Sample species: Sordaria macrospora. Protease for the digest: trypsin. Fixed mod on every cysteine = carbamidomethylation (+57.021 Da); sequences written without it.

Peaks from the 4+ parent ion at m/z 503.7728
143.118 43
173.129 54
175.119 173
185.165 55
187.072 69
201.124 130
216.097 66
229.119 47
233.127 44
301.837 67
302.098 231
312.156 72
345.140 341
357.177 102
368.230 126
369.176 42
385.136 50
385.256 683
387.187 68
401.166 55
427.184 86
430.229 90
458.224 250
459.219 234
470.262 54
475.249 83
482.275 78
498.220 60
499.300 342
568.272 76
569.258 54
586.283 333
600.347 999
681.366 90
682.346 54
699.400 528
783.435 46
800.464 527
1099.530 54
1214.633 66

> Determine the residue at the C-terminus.
Arginine [R].

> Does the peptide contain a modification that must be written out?
No, there is none to report.

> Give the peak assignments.
- 175.12: y1
- 385.26: y3
- 499.30: y4
- 600.35: y5
- 800.46: y7
- 1214.63: y11
- 345.14: b3
- 458.22: b4
- 586.28: b5
- 1099.53: b10
- 368.23: y3-NH3
- 482.28: y4-NH3
- 783.44: y7-NH3
- 568.27: b5-H2O
- 569.26: b5-NH3
- 682.35: b6-NH3
- 430.23: a4
- 173.13: TV-CO internal
- 187.07: AD internal
- 201.12: TV internal
- 216.10: TN internal
- 229.12: DI internal
- 302.10: ADD internal
- 357.18: QDI internal
- 401.17: VADD internal
- 470.26: DIQL internal

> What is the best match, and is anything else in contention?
{"TQDIQLVADDLTVTNPIR": "very strong"}